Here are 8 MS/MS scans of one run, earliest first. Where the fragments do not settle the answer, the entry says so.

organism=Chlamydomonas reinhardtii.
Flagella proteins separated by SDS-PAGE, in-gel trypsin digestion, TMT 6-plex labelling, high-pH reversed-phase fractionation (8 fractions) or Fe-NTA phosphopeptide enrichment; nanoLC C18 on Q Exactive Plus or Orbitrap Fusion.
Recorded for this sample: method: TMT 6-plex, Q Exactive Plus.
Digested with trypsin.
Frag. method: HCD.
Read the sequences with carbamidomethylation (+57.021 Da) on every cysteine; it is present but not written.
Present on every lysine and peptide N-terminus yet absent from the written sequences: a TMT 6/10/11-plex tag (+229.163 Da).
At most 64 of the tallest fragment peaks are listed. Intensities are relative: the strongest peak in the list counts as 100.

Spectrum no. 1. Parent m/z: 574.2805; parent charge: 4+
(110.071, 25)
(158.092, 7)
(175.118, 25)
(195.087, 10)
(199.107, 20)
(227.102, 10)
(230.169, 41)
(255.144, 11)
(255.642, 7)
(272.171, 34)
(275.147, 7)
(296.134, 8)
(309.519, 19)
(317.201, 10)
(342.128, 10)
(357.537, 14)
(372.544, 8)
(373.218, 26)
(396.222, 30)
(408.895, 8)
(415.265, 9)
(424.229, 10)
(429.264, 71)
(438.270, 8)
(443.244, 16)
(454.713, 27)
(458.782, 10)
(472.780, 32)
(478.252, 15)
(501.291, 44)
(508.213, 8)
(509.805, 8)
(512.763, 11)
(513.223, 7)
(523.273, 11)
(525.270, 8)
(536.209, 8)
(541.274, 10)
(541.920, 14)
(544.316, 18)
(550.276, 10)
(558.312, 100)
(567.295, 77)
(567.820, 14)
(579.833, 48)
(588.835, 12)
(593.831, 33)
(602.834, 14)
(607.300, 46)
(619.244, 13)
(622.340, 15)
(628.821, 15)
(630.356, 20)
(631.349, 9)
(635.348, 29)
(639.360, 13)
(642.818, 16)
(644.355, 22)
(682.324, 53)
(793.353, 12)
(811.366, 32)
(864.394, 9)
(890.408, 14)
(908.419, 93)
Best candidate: SGS(ph)GKSGNATPEN(deam)GHTPR picked at isotope +1
P(correct): 90%
Formula: C85[13C]8H152N27[15N]2O36P; Theoretical neutral mass: 2292.0901 Da; Order taken from the database: G2-K5, S6-G7
Annotated peaks:
110.071: immonium H
158.092: y1-NH3
175.118: y1
195.087: int GH
199.107: int TP
227.102: int PE
230.169: tag ion
255.144: y2-NH3
255.642: y4++
272.171: y2
275.147: y5-H2O++
296.134: int GHT
317.201: b1
342.128: int PEN(deam)
373.218: y3
429.264: b5-H3PO4++
443.244: b3-H3PO4
454.713: y8++
472.780: b6-H3PO4++
478.252: b5++
501.291: b7-H3PO4++
512.763: b6-H2O++
513.223: a3
536.209: int PEN(deam)GH
541.274: b7-H2O++
550.276: b7++
558.312: b8-H3PO4++
567.295: y5
593.831: b9-H3PO4++
607.300: b8++
642.818: b9++
644.355: b10-H3PO4++
682.324: y6
793.353: y7-H2O
811.366: y7
890.408: y8-H2O
908.419: y8

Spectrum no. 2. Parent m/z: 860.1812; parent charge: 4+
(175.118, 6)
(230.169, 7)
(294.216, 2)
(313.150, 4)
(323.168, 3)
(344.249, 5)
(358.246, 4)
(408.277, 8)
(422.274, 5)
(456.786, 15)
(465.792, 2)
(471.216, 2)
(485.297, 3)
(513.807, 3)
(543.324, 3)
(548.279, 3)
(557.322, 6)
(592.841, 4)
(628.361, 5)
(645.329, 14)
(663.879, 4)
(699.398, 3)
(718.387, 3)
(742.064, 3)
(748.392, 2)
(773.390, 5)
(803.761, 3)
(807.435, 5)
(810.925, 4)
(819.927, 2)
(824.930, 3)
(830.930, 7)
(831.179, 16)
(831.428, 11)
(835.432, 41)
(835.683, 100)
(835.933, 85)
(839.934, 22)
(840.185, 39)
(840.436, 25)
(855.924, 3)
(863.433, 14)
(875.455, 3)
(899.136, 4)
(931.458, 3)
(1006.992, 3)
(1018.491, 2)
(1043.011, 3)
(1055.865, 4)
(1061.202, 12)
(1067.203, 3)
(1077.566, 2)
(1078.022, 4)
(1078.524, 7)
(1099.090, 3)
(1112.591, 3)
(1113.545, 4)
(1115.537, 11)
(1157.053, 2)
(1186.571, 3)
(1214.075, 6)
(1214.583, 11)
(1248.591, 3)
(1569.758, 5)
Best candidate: KQQS(ph)GGSAAAATDRPQASAPSASGAPSGAASR picked at isotope +1
P(correct): 98%
Formula: C131[13C]8H233N44[15N]2O53P; Theoretical neutral mass: 3435.6898 Da; Order taken from the database: T12-D13, P15-S18, A22-S23, G24-A25, S27-S31
Annotated peaks:
175.118: y1
230.169: tag ion
294.216: b1++
313.150: int SGAP
323.168: y7++
358.246: b2++
422.274: b3++
456.786: b4-H3PO4++
471.216: int PSASGA
485.297: b5-H3PO4++
513.807: b6-H3PO4++
548.279: y6
557.322: b7-H3PO4++
592.841: b8-H3PO4++
628.361: b9-H3PO4++
645.329: y7
663.879: b10-H3PO4++
699.398: b11-H3PO4++
748.392: b11++
773.390: y9
807.435: b13-H3PO4++
835.432: precursor-H3PO4++++
835.683: precursor-H3PO4++++ iso1
835.933: precursor-H3PO4++++ iso2
863.433: y19++
931.458: y11
1006.992: y22++
1018.491: y12
1078.022: y24++
1078.524: y24++ iso1
1112.591: b19-H3PO4++
1113.545: y25++
1115.537: y13
1157.053: y26++
1186.571: y14
1214.075: y28++
1214.583: y28++ iso1
1248.591: y29-H3PO4++
1569.758: y18

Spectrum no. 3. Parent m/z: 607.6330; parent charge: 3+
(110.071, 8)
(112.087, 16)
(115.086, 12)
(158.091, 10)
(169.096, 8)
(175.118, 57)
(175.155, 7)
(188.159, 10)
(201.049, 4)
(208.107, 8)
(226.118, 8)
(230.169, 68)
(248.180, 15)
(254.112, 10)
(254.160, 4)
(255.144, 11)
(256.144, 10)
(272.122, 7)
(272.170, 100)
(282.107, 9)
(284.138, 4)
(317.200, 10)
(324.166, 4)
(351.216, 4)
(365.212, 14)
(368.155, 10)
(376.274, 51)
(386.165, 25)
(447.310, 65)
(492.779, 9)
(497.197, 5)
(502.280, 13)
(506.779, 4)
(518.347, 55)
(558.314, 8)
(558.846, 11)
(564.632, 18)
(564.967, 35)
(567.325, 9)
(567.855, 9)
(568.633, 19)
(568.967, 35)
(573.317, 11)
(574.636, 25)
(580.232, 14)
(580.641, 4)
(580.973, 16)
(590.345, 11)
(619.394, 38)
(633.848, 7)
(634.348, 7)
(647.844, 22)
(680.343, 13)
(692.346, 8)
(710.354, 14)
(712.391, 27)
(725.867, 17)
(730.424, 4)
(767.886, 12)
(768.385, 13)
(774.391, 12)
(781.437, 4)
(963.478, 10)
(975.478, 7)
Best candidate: SAGGARPWPAGGSS(ph)PR picked at isotope +1
P(correct): 90%
Formula: C72[13C]4H120N24[15N]O25P; Theoretical neutral mass: 1818.8729 Da; Order taken from the database: A2-G4, P7-W8, P9-G12, S13-S14
Annotated peaks:
112.087: immonium R-NH3
158.091: y1-NH3
175.118: y1
226.118: int PAG
230.169: tag ion
254.160: y2-H2O
255.144: y2-NH3
272.170: y2
317.200: b1
365.212: b6++
502.280: b4
506.779: b8++
573.317: b5
574.636: precursor-H3PO4+++
647.844: b12++
710.354: y8-H3PO4
712.391: b6-NH3
725.867: b14-H3PO4++
774.391: b15-H3PO4++

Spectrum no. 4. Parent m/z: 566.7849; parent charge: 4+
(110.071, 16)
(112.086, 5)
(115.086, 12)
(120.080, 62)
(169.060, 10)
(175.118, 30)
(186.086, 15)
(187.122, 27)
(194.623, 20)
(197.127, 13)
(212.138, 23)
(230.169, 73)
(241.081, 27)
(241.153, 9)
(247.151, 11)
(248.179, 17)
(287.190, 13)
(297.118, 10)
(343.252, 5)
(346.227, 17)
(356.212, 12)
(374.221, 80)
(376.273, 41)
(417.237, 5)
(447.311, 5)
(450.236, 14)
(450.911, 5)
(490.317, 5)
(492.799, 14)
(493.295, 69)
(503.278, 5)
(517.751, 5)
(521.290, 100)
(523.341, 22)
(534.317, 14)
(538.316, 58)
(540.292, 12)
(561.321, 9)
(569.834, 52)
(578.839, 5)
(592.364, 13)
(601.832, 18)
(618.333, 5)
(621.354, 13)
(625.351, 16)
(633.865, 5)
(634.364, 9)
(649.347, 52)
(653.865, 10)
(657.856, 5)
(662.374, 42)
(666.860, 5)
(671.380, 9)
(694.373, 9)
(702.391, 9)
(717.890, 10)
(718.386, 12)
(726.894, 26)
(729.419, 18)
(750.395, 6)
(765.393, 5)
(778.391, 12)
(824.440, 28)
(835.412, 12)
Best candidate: GSFQEGQAM(ox)VRHS(ph)FK picked at isotope +1
P(correct): 99%
Formula: C90[13C]8H154N25[15N]2O30PS; Theoretical neutral mass: 2262.1022 Da; Order taken from the database: Q7-S13
Annotated peaks:
110.071: immonium H
112.086: immonium R-NH3
120.080: immonium F
186.086: int GQ
230.169: tag ion
287.190: b1
346.227: a2
356.212: b2-H2O
374.221: b2
376.273: y1
492.799: y6-H3PO4++
493.295: a3
503.278: b3-H2O
521.290: b3
523.341: y2
592.364: y3-H3PO4
601.832: y8-H3PO4++
621.354: a4
649.347: b4
694.373: y10-H3PO4++
729.419: y4-H3PO4
750.395: a5
778.391: b5
835.412: b6

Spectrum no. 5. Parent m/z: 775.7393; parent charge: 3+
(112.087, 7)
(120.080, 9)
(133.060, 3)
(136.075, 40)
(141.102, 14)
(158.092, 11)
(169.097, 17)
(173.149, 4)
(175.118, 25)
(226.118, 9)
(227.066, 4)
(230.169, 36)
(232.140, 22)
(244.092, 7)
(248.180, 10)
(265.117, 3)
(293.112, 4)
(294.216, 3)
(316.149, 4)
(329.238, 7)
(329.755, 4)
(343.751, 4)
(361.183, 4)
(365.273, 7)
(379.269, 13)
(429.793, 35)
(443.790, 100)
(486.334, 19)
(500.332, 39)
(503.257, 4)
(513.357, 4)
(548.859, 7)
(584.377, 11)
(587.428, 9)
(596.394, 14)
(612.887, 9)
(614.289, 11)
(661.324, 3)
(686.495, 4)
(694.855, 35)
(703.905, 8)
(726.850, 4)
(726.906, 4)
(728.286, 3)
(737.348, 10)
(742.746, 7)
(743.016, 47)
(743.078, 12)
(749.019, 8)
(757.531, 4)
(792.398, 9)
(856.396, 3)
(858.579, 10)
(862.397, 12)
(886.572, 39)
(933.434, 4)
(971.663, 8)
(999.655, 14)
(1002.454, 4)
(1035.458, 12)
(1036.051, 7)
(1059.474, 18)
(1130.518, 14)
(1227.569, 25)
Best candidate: KVAELPAGS(ph)ASGGGTAAEGR picked at isotope +1
P(correct): 99%
Formula: C89[13C]8H165N26[15N]2O35P; Theoretical neutral mass: 2323.1939 Da; Order taken from the database: S11-G13, G14-T15
Annotated peaks:
112.087: immonium R-NH3
141.102: int PA-CO
158.092: y1-NH3
169.097: int PA
175.118: y1
226.118: int PAG
230.169: tag ion
232.140: y2
294.216: b1++
343.751: b2++
361.183: y3
379.269: b3++
443.790: b4++
500.332: b5++
503.257: y5
548.859: b6++
584.377: b7++
587.428: b1
612.887: b8++
614.289: y15-H3PO4++
661.324: y7
686.495: b2
742.746: precursor-H3PO4+++
743.078: precursor-H3PO4+++ iso1
757.531: b3
858.579: a4
862.397: y10
886.572: b4
933.434: y11
971.663: a5
999.655: b5
1002.454: y12-H3PO4
1059.474: y13-H3PO4
1130.518: y14-H3PO4
1227.569: y15-H3PO4

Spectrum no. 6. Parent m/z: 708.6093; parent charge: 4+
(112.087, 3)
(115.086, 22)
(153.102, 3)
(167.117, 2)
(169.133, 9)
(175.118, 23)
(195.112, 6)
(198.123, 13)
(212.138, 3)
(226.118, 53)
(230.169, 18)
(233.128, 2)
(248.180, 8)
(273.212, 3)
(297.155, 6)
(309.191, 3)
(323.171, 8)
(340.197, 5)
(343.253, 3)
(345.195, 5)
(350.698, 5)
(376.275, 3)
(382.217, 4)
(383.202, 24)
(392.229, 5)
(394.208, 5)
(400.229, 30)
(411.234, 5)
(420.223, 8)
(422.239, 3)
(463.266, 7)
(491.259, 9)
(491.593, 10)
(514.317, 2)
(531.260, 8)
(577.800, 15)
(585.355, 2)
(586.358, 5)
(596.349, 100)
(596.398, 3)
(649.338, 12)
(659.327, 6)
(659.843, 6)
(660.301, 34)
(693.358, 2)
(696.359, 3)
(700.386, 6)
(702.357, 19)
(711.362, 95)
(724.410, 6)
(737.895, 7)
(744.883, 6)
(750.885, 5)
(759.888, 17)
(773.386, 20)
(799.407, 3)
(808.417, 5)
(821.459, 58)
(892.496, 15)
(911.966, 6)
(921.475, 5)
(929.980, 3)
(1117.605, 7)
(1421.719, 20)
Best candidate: DGEELPQRPST(ph)PPPQAPQPVPQR picked at isotope +1
P(correct): 75%
Close rivals: DGEELPQRPS(ph)TPPPQAPQPVPQR picked at isotope +1 - 25%
Annotated peaks (best match):
112.087: immonium R-NH3
167.117: int PP-CO
175.118: y1
195.112: int PP
198.123: int PQ-CO
226.118: int PQ
230.169: tag ion
297.155: int PQA
323.171: int PPQ
345.195: b1
382.217: y3-H2O
383.202: y3-NH3
394.208: int PPQA
400.229: y3
411.234: y7++
420.223: int PPPQ
422.239: int PQPV
491.259: int PPPQA
531.260: b3
577.800: b8++
596.349: y5
660.301: b4
711.362: b11-H3PO4++
724.410: y6
759.888: b12-H3PO4++
773.386: b5
808.417: b13-H3PO4++
821.459: y7
892.496: y8
1117.605: y10
1421.719: b11-H3PO4

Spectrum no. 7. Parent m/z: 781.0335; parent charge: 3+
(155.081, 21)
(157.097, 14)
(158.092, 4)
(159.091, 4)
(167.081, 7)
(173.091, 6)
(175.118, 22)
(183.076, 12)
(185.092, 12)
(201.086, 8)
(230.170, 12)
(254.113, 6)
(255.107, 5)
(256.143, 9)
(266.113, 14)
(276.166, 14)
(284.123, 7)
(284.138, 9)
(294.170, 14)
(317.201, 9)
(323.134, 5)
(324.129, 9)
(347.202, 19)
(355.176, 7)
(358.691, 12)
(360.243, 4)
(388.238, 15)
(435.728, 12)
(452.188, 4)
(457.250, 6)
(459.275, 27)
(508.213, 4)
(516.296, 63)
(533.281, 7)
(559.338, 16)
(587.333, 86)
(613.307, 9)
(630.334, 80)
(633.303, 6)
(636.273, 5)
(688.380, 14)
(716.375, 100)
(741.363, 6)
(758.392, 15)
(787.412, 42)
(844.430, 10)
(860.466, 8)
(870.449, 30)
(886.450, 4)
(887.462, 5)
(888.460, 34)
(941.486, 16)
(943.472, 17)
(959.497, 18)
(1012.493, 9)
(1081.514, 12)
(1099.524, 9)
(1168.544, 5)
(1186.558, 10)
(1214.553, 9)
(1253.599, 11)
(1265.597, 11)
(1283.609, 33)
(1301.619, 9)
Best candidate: SAAGAEATAPSSS(ph)GQQPWATR picked at isotope +1
P(correct): 80%
Close rivals: SAAGAEATAPSS(ph)SGQQPWATR picked at isotope +1 - 15%
Annotated peaks (best match):
155.081: int AT-H2O
157.097: int PS-CO
158.092: y1-NH3
159.091: immonium W
167.081: int PS-H2O
173.091: int AT
175.118: y1
183.076: int AE-H2O
185.092: int PS
201.086: int AE
230.170: tag ion
256.143: int PW-CO
276.166: y2
284.138: int PW
317.201: b1
347.202: y3
355.176: int PWA
360.243: a2
388.238: b2
459.275: b3
516.296: b4
533.281: y4
559.338: a5
587.333: b5
613.307: y5-NH3
630.334: y5
688.380: a6
716.375: b6
741.363: y6-NH3
758.392: y6
787.412: b7
860.466: a8
870.449: b8-H2O
886.450: y7
888.460: b8
941.486: b9-H2O
943.472: y8
959.497: b9
1012.493: y9-H3PO4
1099.524: y10-H3PO4
1186.558: y11-H3PO4
1283.609: y12-H3PO4

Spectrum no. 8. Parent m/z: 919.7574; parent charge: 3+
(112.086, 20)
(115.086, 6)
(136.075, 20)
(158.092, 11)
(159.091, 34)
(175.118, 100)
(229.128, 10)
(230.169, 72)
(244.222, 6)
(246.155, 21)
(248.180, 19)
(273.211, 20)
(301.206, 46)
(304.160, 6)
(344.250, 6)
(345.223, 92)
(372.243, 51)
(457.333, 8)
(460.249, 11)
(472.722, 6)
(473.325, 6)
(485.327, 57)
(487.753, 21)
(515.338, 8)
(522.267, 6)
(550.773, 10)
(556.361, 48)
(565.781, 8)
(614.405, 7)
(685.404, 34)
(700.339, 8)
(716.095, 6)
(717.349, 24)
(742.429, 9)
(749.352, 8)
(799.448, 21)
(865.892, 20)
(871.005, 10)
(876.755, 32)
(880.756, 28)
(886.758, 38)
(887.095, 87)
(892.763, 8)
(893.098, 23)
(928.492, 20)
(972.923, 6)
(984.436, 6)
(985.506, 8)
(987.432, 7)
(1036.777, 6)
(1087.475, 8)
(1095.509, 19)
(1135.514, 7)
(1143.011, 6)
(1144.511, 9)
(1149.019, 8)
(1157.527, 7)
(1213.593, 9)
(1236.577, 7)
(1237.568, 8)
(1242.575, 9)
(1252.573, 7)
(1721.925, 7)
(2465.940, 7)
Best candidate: AALAEGGEGGGNWESS(ph)TRAGEDVAR picked at isotope +1
P(correct): 75%
Close rivals: AALAEGGEGGGNWES(ph)STRAGEDVAR picked at isotope +1 - 15%; AALAEGGEGGGNWESST(ph)RAGEDVAR picked at isotope +1 - 5%
Annotated peaks (best match):
112.086: immonium R-NH3
158.092: y1-NH3
159.091: immonium W
175.118: y1
229.128: y2-NH3
230.169: tag ion
246.155: y2
273.211: a1
301.206: b1
344.250: a2
345.223: y3
372.243: b2
457.333: a3
460.249: y4
485.327: b3
487.753: y9++
522.267: y10-H3PO4++
556.361: b4
565.781: y11-H3PO4++
685.404: b5
717.349: y7
742.429: b6
799.448: b7
865.892: y17-H3PO4++
886.758: precursor-H3PO4+++
887.095: precursor-H3PO4+++ iso1
928.492: b8
985.506: b9
987.432: y20-H3PO4++
1087.475: y22-H3PO4++
1157.527: b22-H3PO4++
1213.593: b12
1242.575: b24-H3PO4++